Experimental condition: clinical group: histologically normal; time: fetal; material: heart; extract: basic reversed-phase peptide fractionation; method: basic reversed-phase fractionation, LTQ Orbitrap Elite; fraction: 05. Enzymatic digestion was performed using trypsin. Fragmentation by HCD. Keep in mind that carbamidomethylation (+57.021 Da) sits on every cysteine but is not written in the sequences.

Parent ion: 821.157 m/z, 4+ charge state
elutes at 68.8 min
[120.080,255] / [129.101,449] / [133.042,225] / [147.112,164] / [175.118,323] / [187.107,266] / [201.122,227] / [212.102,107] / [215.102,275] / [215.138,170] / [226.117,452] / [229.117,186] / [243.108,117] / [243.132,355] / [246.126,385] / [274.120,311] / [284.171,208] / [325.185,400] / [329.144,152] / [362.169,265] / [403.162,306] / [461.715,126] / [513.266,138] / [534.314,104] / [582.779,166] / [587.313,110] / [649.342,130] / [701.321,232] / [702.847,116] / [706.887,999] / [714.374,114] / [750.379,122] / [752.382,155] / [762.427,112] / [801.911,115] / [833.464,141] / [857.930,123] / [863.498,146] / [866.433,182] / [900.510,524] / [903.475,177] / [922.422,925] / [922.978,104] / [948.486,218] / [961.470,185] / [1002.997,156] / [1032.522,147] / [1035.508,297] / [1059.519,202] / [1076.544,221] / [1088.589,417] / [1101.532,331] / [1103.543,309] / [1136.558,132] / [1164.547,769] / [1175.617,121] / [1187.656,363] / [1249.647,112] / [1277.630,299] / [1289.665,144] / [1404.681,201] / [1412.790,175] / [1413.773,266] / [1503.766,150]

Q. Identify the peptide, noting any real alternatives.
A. SLRTEYGDLELCIEVVDNVQDAIDHIHK
Posterior probability: 99%

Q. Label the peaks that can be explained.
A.
129.101	y1-H2O
133.042	immonium C(cam)
147.112	y1
187.107	internal-VD-CO
201.122	b2
215.102	internal-VD
215.138	internal-LE-CO
229.117	internal-DL
243.132	internal-LE
246.126	internal-LC-CO
274.120	internal-LC
284.171	y2
329.144	internal-VDN
403.162	internal-ELC
461.715	b8²⁺
534.314	y4
582.779	b10²⁺
587.313	b5
649.342	y5
702.847	y12²⁺
750.379	b6
752.382	y13²⁺
762.427	y6
801.911	y14²⁺
833.464	y7
857.930	y15-NH3²⁺
866.433	y15²⁺
922.422	b8
922.978	y16²⁺
948.486	y8
1002.997	y17²⁺
1035.508	b9
1059.519	y18²⁺
1076.544	y9
1103.543	b19²⁺
1136.558	a10
1164.547	b10
1175.617	y10
1249.647	a11
1277.630	b11
1289.665	y11
1404.681	y12
1503.766	y13

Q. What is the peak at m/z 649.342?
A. m/z 649.342 represents y5, namely the last 5 residues (DHIHK), charge 1+.